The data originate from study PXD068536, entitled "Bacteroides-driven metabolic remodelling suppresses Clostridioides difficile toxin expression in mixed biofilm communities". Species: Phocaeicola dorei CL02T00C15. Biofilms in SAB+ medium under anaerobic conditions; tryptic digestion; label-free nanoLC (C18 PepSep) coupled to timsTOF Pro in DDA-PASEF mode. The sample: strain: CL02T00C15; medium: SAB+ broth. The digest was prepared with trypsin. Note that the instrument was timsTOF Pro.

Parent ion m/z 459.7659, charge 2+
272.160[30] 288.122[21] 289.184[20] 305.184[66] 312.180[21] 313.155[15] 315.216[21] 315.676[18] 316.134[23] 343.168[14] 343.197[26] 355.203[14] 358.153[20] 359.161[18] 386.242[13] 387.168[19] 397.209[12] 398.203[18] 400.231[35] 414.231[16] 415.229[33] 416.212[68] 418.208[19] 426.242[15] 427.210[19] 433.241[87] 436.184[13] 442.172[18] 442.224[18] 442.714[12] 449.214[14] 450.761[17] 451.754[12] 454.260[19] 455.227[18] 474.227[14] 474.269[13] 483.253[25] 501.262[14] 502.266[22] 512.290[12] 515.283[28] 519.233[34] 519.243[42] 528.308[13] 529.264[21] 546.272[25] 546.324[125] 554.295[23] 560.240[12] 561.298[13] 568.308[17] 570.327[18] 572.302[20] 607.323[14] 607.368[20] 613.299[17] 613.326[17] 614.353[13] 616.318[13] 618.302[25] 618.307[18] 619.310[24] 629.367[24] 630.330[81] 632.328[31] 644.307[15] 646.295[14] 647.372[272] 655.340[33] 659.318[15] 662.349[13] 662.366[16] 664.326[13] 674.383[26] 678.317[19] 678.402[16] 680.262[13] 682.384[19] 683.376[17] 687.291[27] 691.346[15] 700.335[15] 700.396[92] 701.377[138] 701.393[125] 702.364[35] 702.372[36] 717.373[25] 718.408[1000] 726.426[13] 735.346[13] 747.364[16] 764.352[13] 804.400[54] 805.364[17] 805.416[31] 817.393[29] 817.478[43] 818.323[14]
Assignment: TVATLQTGK (confident)
Calculated monoisotopic mass: 917.5182 Da; Precursor mass error: -1.0 ppm; Explained intensity: 53%; Protein match: DUF4295 domain-containing protein (CE91St7_36900, A0A1Y4PKV9); Residues: 5-13; Species: Phocaeicola dorei
Marked peaks:
  272.160 b3
  305.184 y3
  315.676 y6-17^2
  343.197 internal TLQ
  415.229 y4-18
  416.212 y4-17
  433.241 y4
  450.761 p-18^2
  528.308 y5-18
  546.324 y5
  614.353 b6
  629.367 y6-18
  647.372 y6
  700.396 y7-18
  701.377 y7-17
  718.408 y7
  817.478 y8